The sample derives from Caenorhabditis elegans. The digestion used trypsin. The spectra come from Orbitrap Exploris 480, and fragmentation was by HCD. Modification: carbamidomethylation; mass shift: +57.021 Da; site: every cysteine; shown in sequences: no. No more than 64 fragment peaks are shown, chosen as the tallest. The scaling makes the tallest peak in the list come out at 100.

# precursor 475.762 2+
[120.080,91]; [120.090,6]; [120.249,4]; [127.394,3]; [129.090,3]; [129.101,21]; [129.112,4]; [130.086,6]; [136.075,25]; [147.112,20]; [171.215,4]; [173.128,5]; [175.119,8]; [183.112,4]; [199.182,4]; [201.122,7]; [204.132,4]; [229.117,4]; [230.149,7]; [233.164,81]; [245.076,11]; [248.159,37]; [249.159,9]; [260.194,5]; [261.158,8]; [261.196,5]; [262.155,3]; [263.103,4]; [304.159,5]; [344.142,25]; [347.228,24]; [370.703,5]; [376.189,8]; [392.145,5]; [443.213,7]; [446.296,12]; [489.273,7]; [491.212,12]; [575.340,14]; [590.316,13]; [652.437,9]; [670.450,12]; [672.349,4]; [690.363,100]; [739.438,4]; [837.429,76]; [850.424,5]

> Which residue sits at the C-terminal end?
Lysine, written K.

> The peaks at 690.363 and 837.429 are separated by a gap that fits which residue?
For a gap of 147.066, the match is phenylalanine (F), with residue mass 147.068.

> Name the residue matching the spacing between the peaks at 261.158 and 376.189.
Measured gap 115.031 versus residue mass 115.027: a match to aspartate (D).

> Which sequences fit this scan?
LFDEVVTK (near certain)

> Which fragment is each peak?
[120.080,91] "imm F"; [120.090,6] "none"; [120.249,4] "none"; [127.394,3] "none"; [129.090,3] "none"; [129.101,21] "y1-18"; [129.112,4] "none"; [130.086,6] "y1-17"; [136.075,25] "none"; [147.112,20] "y1"; [171.215,4] "none"; [173.128,5] "internal VT-28"; [175.119,8] "none"; [183.112,4] "internal VT-18"; [199.182,4] "none"; [201.122,7] "internal VT"; [204.132,4] "none"; [229.117,4] "internal EV"; [230.149,7] "y2-18"; [233.164,81] "a2"; [245.076,11] "internal DE"; [248.159,37] "y2"; [249.159,9] "none"; [260.194,5] "none"; [261.158,8] "b2"; [261.196,5] "none"; [262.155,3] "none"; [263.103,4] "internal FD"; [304.159,5] "none"; [344.142,25] "internal DEV"; [347.228,24] "y3"; [370.703,5] "none"; [376.189,8] "b3"; [392.145,5] "internal FDE"; [443.213,7] "internal DEVV"; [446.296,12] "y4"; [489.273,7] "none"; [491.212,12] "internal FDEV"; [575.340,14] "y5"; [590.316,13] "none"; [652.437,9] "none"; [670.450,12] "none"; [672.349,4] "y6-18"; [690.363,100] "y6"; [739.438,4] "none"; [837.429,76] "y7"; [850.424,5] "none"